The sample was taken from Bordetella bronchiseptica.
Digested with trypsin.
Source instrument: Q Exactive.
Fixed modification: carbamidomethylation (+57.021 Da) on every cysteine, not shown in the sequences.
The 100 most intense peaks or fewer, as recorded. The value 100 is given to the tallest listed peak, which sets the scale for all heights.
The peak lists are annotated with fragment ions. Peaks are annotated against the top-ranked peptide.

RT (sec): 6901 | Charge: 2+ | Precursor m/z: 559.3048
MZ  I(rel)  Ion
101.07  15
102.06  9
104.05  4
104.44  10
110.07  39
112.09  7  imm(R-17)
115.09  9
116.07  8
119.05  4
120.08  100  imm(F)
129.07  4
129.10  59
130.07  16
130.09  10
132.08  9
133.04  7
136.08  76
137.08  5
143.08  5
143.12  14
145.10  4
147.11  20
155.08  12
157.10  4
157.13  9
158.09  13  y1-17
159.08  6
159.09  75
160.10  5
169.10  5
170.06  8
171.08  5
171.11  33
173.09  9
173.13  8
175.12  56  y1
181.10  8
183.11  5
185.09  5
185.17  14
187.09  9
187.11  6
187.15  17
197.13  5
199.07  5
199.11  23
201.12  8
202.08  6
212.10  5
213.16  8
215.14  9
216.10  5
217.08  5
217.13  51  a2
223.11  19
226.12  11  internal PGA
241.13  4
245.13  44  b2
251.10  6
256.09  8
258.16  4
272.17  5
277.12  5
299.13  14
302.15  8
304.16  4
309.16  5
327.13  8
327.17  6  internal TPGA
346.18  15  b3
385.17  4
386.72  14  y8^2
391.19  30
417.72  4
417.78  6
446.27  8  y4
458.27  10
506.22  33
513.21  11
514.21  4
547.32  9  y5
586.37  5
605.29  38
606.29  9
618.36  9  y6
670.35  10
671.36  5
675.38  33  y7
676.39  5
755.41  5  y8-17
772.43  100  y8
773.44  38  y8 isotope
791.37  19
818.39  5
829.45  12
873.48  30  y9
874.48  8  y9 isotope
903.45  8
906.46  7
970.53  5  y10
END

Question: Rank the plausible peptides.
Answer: FPTPGATSLAR
Match probability: 99%